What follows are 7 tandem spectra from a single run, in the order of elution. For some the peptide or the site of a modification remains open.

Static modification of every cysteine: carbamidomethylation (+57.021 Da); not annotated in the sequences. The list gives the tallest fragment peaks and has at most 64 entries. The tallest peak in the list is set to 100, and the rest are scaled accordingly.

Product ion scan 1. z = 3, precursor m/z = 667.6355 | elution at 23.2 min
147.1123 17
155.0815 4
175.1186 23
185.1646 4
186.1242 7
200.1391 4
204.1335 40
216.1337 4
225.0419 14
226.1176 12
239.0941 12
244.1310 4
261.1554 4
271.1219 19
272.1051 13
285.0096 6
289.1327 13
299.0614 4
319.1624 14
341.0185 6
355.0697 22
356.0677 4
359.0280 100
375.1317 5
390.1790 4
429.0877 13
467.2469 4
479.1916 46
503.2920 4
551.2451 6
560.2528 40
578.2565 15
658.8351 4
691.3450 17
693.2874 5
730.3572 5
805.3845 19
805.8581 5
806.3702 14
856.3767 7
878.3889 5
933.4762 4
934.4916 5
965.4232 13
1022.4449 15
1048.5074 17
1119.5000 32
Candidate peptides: {"CKTSSECVDKNLVCDGK picked at isotope +1": "99%"}
Theoretical neutral mass: 1998.8809 Da; Organism: Dreissena polymorpha
Peak annotations:
147.1123 17 y1
155.0815 4 ?
175.1186 23 ?
185.1646 4 ?
186.1242 7 y2-18
200.1391 4 ?
204.1335 40 y2
216.1337 4 ?
225.0419 14 ?
226.1176 12 ?
239.0941 12 ?
244.1310 4 ?
261.1554 4 ?
271.1219 19 b2-18
272.1051 13 b2-17
285.0096 6 ?
289.1327 13 b2
299.0614 4 ?
319.1624 14 y3
341.0185 6 ?
355.0697 22 ?
356.0677 4 ?
359.0280 100 ?
375.1317 5 internal-CVD
390.1790 4 b3
429.0877 13 ?
467.2469 4 y8^2
479.1916 46 y4
503.2920 4 ?
551.2451 6 ?
560.2528 40 y5-18
578.2565 15 y5
658.8351 4 ?
691.3450 17 y6
693.2874 5 b6
730.3572 5 ?
805.3845 19 y7
805.8581 5 y14^2
806.3702 14 ?
856.3767 7 y15^2
878.3889 5 ?
933.4762 4 y8
934.4916 5 ?
965.4232 13 ?
1022.4449 15 ?
1048.5074 17 y9
1119.5000 32 ?

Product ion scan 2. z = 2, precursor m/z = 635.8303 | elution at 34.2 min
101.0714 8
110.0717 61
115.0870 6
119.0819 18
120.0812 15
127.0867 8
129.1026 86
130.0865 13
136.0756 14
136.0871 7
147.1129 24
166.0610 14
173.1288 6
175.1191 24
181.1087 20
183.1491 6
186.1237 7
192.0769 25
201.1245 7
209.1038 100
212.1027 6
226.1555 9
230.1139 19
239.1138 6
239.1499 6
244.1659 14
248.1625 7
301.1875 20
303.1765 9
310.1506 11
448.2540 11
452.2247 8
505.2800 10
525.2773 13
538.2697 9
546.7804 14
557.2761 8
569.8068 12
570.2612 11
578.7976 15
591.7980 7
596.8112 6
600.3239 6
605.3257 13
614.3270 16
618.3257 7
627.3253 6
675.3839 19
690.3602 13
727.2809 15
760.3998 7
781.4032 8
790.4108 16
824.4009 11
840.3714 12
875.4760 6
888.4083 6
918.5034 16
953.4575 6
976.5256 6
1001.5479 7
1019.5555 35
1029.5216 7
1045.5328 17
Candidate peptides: {"AHTK[Carbamyl]DGLGFGPK": "85%"}
Theoretical neutral mass: 1269.6466 Da; Organism: Dreissena polymorpha
Peak annotations:
101.0714 8 ?
110.0717 61 immonium H
115.0870 6 ?
119.0819 18 ?
120.0812 15 immonium F
127.0867 8 ?
129.1026 86 y1-18
130.0865 13 y1-17
136.0756 14 ?
136.0871 7 ?
147.1129 24 y1
166.0610 14 ?
173.1288 6 ?
175.1191 24 ?
181.1087 20 a2
183.1491 6 ?
186.1237 7 ?
192.0769 25 ?
201.1245 7 ?
209.1038 100 b2
212.1027 6 ?
226.1555 9 y2-18
230.1139 19 ?
239.1138 6 ?
239.1499 6 ?
244.1659 14 y2
248.1625 7 ?
301.1875 20 y3
303.1765 9 ?
310.1506 11 b3
448.2540 11 y4
452.2247 8 ?
505.2800 10 y5
525.2773 13 ?
538.2697 9 ?
546.7804 14 ?
557.2761 8 ?
569.8068 12 ?
570.2612 11 ?
578.7976 15 ?
591.7980 7 y11-17^2
596.8112 6 ?
600.3239 6 ?
605.3257 13 ?
614.3270 16 ?
618.3257 7 ?
627.3253 6 ?
675.3839 19 y7
690.3602 13 ?
727.2809 15 ?
760.3998 7 ?
781.4032 8 ?
790.4108 16 y8
824.4009 11 ?
840.3714 12 ?
875.4760 6 ?
888.4083 6 ?
918.5034 16 ?
953.4575 6 b9-17
976.5256 6 ?
1001.5479 7 ?
1019.5555 35 ?
1029.5216 7 ?
1045.5328 17 y10-17

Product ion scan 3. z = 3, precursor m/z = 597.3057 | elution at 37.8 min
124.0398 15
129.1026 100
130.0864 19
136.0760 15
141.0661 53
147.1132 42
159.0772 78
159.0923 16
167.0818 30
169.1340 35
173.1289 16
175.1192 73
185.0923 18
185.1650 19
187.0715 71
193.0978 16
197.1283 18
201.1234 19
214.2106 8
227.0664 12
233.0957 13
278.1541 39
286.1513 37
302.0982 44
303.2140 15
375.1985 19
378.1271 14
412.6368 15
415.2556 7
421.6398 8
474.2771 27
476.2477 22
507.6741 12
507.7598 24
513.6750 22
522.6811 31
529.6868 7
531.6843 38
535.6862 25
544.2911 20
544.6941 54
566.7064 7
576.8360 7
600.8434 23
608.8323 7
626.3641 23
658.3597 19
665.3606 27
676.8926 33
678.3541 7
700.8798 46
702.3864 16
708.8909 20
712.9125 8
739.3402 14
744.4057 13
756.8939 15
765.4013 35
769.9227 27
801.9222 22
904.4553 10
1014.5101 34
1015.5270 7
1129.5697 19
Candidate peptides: {"GEDATVTRPAVAM[Oxidation]PVMK picked at isotope +1": "98%"}
Theoretical neutral mass: 1787.8910 Da; Organism: Dreissena polymorpha
Peak annotations:
124.0398 15 ?
129.1026 100 y1-18
130.0864 19 y1-17
136.0760 15 ?
141.0661 53 ?
147.1132 42 y1
159.0772 78 a2
159.0923 16 ?
167.0818 30 ?
169.1340 35 ?
173.1289 16 ?
175.1192 73 ?
185.0923 18 ?
185.1650 19 ?
187.0715 71 b2
193.0978 16 ?
197.1283 18 ?
201.1234 19 ?
214.2106 8 ?
227.0664 12 ?
233.0957 13 ?
278.1541 39 y2
286.1513 37 ?
302.0982 44 b3
303.2140 15 ?
375.1985 19 ?
378.1271 14 ?
412.6368 15 ?
415.2556 7 ?
421.6398 8 ?
474.2771 27 y4
476.2477 22 ?
507.6741 12 ?
507.7598 24 ?
513.6750 22 ?
522.6811 31 ?
529.6868 7 ?
531.6843 38 ?
535.6862 25 ?
544.2911 20 ?
544.6941 54 ?
566.7064 7 ?
576.8360 7 y11-64^2
600.8434 23 ?
608.8323 7 y11^2
626.3641 23 y12-64^2
658.3597 19 y12^2
665.3606 27 ?
676.8926 33 y13-64^2
678.3541 7 ?
700.8798 46 ?
702.3864 16 ?
708.8909 20 y13^2
712.9125 8 ?
739.3402 14 ?
744.4057 13 y14^2
756.8939 15 ?
765.4013 35 ?
769.9227 27 y15-64^2
801.9222 22 y15^2
904.4553 10 ?
1014.5101 34 ?
1015.5270 7 ?
1129.5697 19 ?

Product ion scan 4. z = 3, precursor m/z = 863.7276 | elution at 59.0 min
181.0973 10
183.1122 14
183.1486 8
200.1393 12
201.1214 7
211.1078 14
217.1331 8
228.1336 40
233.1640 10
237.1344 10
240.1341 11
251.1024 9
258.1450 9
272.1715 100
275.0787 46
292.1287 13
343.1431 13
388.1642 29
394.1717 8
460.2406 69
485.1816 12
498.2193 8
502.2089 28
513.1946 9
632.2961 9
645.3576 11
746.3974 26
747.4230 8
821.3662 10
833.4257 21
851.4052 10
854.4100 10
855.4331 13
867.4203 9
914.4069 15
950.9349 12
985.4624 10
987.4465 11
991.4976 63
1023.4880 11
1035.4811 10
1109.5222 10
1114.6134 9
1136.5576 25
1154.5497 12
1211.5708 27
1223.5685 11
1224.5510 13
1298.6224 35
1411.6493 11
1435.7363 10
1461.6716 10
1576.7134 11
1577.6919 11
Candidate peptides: {"INCNIFSYDYSGYGTSTGKPSEK picked at isotope +1": "99%"}
Theoretical neutral mass: 2587.1537 Da; Organism: Dreissena polymorpha
Peak annotations:
181.0973 10 ?
183.1122 14 ?
183.1486 8 ?
200.1393 12 a2
201.1214 7 ?
211.1078 14 b2-17
217.1331 8 ?
228.1336 40 b2
233.1640 10 ?
237.1344 10 ?
240.1341 11 ?
251.1024 9 internal-SY
258.1450 9 y2-18
272.1715 100 ?
275.0787 46 internal-NC
292.1287 13 ?
343.1431 13 ?
388.1642 29 b3
394.1717 8 ?
460.2406 69 y4
485.1816 12 b4-17
498.2193 8 ?
502.2089 28 b4
513.1946 9 internal-FSYD
632.2961 9 ?
645.3576 11 y6
746.3974 26 y7
747.4230 8 ?
821.3662 10 ?
833.4257 21 y8
851.4052 10 ?
854.4100 10 ?
855.4331 13 ?
867.4203 9 ?
914.4069 15 ?
950.9349 12 ?
985.4624 10 ?
987.4465 11 y18^2
991.4976 63 y10
1023.4880 11 ?
1035.4811 10 y19-17^2
1109.5222 10 ?
1114.6134 9 ?
1136.5576 25 y11-18
1154.5497 12 y11
1211.5708 27 y12
1223.5685 11 ?
1224.5510 13 ?
1298.6224 35 y13
1411.6493 11 ?
1435.7363 10 ?
1461.6716 10 y14
1576.7134 11 y15
1577.6919 11 ?

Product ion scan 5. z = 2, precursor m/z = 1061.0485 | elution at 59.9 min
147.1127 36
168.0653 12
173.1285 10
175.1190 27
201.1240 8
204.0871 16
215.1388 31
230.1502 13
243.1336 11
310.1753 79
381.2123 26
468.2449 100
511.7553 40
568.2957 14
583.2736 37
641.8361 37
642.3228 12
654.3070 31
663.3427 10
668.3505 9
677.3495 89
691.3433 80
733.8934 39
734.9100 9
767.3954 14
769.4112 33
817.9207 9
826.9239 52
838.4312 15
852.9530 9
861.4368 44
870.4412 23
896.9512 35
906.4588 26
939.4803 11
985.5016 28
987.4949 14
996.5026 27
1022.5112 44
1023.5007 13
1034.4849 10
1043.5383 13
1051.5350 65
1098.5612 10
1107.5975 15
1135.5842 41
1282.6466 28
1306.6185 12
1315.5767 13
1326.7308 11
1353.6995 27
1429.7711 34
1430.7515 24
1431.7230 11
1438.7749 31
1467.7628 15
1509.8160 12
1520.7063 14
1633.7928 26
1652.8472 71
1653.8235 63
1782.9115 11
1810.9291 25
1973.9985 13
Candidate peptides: {"EIYERPPHIFALADSAYK picked at isotope +1": "98%"}
Theoretical neutral mass: 2119.0738 Da; Organism: Dreissena polymorpha
Peak annotations:
147.1127 36 y1
168.0653 12 ?
173.1285 10 ?
175.1190 27 ?
201.1240 8 ?
204.0871 16 ?
215.1388 31 a2
230.1502 13 ?
243.1336 11 b2
310.1753 79 y2
381.2123 26 y3
468.2449 100 y4
511.7553 40 ?
568.2957 14 b9^2
583.2736 37 y5
641.8361 37 b10^2
642.3228 12 ?
654.3070 31 y6
663.3427 10 a5
668.3505 9 b11-18^2
677.3495 89 b11^2
691.3433 80 b5
733.8934 39 b12^2
734.9100 9 ?
767.3954 14 y7
769.4112 33 b13^2
817.9207 9 b14-18^2
826.9239 52 b14^2
838.4312 15 y8
852.9530 9 ?
861.4368 44 b15-18^2
870.4412 23 b15^2
896.9512 35 b16-18^2
906.4588 26 ?
939.4803 11 y16^2
985.5016 28 y9
987.4949 14 b17^2
996.5026 27 ?
1022.5112 44 b8
1023.5007 13 ?
1034.4849 10 ?
1043.5383 13 ?
1051.5350 65 parent-18^2
1098.5612 10 ?
1107.5975 15 a9
1135.5842 41 b9
1282.6466 28 b10
1306.6185 12 ?
1315.5767 13 ?
1326.7308 11 ?
1353.6995 27 b11
1429.7711 34 y13
1430.7515 24 ?
1431.7230 11 ?
1438.7749 31 ?
1467.7628 15 ?
1509.8160 12 ?
1520.7063 14 ?
1633.7928 26 ?
1652.8472 71 b14
1653.8235 63 ?
1782.9115 11 a16
1810.9291 25 b16
1973.9985 13 b17

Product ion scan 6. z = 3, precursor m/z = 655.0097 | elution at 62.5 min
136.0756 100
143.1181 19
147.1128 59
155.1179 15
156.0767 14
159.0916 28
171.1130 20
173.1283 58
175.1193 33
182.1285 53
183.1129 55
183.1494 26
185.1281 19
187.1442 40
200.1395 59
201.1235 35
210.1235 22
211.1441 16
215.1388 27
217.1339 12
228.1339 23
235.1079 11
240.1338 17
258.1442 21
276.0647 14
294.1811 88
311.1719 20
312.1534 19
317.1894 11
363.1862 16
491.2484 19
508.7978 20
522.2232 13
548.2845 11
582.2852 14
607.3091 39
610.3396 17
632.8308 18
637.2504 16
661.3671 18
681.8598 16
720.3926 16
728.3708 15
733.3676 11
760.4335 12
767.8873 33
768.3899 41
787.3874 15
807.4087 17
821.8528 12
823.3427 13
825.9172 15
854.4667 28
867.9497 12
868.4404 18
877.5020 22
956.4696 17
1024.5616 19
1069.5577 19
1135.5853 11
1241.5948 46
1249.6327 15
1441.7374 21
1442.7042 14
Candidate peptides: {"QVTVGDINTARPGMLDFK picked at isotope +1": "90%"}
Theoretical neutral mass: 1961.0040 Da; Organism: Dreissena polymorpha
Peak annotations:
136.0756 100 ?
143.1181 19 ?
147.1128 59 y1
155.1179 15 ?
156.0767 14 ?
159.0916 28 ?
171.1130 20 ?
173.1283 58 ?
175.1193 33 ?
182.1285 53 ?
183.1129 55 ?
183.1494 26 ?
185.1281 19 ?
187.1442 40 ?
200.1395 59 a2
201.1235 35 ?
210.1235 22 b2-18
211.1441 16 ?
215.1388 27 ?
217.1339 12 ?
228.1339 23 b2
235.1079 11 ?
240.1338 17 internal-TVG-18
258.1442 21 internal-TVG
276.0647 14 ?
294.1811 88 y2
311.1719 20 b3-18
312.1534 19 b3-17
317.1894 11 ?
363.1862 16 ?
491.2484 19 ?
508.7978 20 ?
522.2232 13 ?
548.2845 11 ?
582.2852 14 b6-18
607.3091 39 ?
610.3396 17 ?
632.8308 18 ?
637.2504 16 ?
661.3671 18 ?
681.8598 16 y12^2
720.3926 16 ?
728.3708 15 ?
733.3676 11 ?
760.4335 12 ?
767.8873 33 y14^2
768.3899 41 y14^2 isotope
787.3874 15 ?
807.4087 17 y7
821.8528 12 ?
823.3427 13 ?
825.9172 15 b16-18^2
854.4667 28 ?
867.9497 12 y16^2
868.4404 18 ?
877.5020 22 ?
956.4696 17 ?
1024.5616 19 ?
1069.5577 19 ?
1135.5853 11 y10
1241.5948 46 ?
1249.6327 15 y11
1441.7374 21 ?
1442.7042 14 ?

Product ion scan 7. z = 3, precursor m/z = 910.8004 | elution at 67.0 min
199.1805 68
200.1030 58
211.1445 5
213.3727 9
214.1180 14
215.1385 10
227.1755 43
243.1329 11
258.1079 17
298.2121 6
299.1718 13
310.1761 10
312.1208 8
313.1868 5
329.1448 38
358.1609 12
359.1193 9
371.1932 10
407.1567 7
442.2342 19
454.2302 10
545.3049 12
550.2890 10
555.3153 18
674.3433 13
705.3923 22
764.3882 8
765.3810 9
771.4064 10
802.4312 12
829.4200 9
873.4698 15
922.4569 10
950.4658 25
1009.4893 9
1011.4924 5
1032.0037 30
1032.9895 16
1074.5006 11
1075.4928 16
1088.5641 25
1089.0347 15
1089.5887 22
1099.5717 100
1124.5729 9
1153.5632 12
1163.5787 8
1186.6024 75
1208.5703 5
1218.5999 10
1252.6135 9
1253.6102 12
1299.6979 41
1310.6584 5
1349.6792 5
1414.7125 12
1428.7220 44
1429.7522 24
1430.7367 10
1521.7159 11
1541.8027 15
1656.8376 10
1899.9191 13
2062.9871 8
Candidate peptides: no reliable match

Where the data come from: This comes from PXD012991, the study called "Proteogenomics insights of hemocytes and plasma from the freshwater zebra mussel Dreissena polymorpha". Sample origin: Dreissena polymorpha. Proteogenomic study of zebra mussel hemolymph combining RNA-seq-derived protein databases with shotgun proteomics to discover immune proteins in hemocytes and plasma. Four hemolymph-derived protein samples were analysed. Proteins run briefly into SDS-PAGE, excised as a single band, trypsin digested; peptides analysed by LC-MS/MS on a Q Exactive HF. Protease for the digest: trypsin.